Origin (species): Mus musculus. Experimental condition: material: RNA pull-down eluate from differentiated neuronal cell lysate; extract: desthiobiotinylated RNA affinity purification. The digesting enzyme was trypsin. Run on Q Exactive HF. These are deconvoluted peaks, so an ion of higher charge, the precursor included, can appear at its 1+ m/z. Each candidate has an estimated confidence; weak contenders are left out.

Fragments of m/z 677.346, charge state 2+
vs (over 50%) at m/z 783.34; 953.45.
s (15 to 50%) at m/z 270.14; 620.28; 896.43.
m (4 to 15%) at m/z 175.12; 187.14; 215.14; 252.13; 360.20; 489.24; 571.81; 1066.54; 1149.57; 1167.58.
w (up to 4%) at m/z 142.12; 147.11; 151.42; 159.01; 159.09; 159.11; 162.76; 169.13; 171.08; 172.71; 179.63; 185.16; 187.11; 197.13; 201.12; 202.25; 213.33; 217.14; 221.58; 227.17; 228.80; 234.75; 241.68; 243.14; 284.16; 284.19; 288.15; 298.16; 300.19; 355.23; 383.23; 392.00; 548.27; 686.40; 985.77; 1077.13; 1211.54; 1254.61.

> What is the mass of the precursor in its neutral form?
In daltons, 1352.677, from (m/z − 1.00728) × 2.

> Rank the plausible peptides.
#1 VSTLGLYMEANR, 99%

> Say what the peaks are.
175.12 y_1, 360.20 y_3, 489.24 y_4, 620.28 y_5, 783.34 y_6, 896.43 y_7, 953.45 y_8, 1066.54 y_9, 1167.58 y_10, 1254.61 y_11, 187.11 b_2, 288.15 b_3, 1149.57 y_10-H2O, 270.14 b_3-H2O, 383.23 b_4-H2O, 159.11 a_2, 187.14 int TL-CO, 197.13 int TL-H2O, 215.14 int TL, 284.19 int LGL